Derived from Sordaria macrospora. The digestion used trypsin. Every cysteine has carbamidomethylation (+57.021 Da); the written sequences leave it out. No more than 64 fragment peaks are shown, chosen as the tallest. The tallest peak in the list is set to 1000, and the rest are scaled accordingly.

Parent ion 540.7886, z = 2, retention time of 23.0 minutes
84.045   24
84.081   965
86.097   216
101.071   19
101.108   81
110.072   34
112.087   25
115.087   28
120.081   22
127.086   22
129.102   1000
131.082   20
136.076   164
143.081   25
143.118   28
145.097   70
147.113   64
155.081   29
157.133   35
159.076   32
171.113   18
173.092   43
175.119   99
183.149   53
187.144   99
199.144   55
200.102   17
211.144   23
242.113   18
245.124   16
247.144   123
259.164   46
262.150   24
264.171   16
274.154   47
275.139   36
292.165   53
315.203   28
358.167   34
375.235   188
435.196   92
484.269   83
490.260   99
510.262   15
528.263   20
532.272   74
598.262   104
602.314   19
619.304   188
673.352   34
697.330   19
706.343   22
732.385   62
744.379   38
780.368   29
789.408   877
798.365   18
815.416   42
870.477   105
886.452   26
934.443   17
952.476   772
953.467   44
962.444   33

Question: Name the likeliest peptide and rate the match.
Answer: KYGLEDISR
Confidence in the match: 99%

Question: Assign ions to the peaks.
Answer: immonium K-17 = 84.081 | y(7) = 789.408 | y(8) = 952.476 | immonium L/I = 86.097 | y(3) = 375.235 | y(5) = 619.304 | immonium Y = 136.076 | y(4) = 490.260 | y(1) = 175.119 | a(1) = 101.108 | prec-17(2+) = 532.272 | y(6) = 732.385 | b(2) = 292.165 | b(2)-18 = 274.154 | b(2)-17 = 275.139 | int. GL-28 = 143.118 | immonium R-17 = 112.087 | y(2) = 262.150 | immonium E-18 = 84.045 | b(6) = 706.343 | int. GL = 171.113 | a(2) = 264.171 | y(2)-17 = 245.124

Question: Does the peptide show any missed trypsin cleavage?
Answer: 1 (after K1).